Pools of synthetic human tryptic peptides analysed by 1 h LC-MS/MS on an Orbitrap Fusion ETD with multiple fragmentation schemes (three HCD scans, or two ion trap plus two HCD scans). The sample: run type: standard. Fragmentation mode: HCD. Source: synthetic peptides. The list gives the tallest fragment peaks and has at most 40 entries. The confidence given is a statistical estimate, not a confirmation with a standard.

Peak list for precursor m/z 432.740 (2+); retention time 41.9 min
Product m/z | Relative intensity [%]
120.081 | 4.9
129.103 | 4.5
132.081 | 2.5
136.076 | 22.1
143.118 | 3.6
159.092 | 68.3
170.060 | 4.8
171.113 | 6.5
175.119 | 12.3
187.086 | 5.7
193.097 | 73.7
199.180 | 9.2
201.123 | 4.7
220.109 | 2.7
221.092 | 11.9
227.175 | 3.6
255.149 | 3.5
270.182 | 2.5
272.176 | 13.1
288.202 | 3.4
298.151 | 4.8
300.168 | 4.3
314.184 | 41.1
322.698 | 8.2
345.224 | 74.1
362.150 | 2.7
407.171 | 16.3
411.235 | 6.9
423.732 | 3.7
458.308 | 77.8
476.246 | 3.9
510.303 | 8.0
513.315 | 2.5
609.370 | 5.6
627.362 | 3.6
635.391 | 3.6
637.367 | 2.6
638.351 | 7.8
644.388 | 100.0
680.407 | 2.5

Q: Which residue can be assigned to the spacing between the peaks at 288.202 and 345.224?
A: The spacing of 57.022 matches glycine (G), whose residue mass is 57.021.

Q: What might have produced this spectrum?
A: GYWLGLR [near certain]

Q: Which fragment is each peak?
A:
136.076,immonium Y
143.118,int. LG-CO
159.092,immonium W
171.113,int. LG
175.119,y(1)
193.097,a(2)
221.092,b(2)
272.176,int. WL-CO
288.202,y(2)
300.168,int. WL
314.184,y(5)-NH3^2
322.698,y(5)^2
345.224,y(3)
407.171,b(3)
423.732,parent-H2O^2
458.308,y(4)
627.362,y(5)-NH3
644.388,y(5)

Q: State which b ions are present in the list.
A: b2 and b3.